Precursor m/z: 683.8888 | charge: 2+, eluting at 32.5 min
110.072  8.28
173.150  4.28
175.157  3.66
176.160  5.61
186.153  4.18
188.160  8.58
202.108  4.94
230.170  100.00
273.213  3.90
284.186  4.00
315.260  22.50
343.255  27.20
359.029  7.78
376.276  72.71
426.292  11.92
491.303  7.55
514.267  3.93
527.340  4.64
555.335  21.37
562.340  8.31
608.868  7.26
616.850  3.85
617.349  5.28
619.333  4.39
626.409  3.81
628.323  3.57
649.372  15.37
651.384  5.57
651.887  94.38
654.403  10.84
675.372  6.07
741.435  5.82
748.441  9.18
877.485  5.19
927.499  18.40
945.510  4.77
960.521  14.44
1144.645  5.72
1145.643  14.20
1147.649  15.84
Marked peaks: 376.276 = y1 | 491.303 = y2 | 562.340 = y3 | 649.372 = y4 | 748.441 = y5 | 877.485 = y6 | 343.255 = b1 | 619.333 = b3 | 960.521 = y7-64 | 426.292 = b2-64 | 555.335 = b3-64 | 654.403 = b4-64 | 741.435 = b5-64 | 927.499 = b7-64 | 315.260 = a1 | 651.887 = prec-64(2+) | 675.372 = prec-17(2+) | 230.170 = whole tag
Assignment: [TMT6plex]-LM[Oxidation]EVSADK[TMT6plex] (high, 99%)
Formula: C53[13C]8H105N11[15N]2O19S
Precursor error: +3.7 ppm
Share of listed intensity explained: 77%
Backbone bonds with an ion: 7 of 7
Species: Mus musculus
Measured neutral mass: 1365.763 Da
Residues the ladder does not order: none

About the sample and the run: Species of origin: Mus musculus. Conditions of this sample: strain: C57BL/6 background; material: tibialis anterior muscle; health: mixed: healthy and Duchenne muscular dystrophy models; multiplexed genotypes: wild type, mdx, mdx52 (3 mice each); fraction: IEF fraction 40. The digest was prepared with trypsin. Measured on Q Exactive (HCD).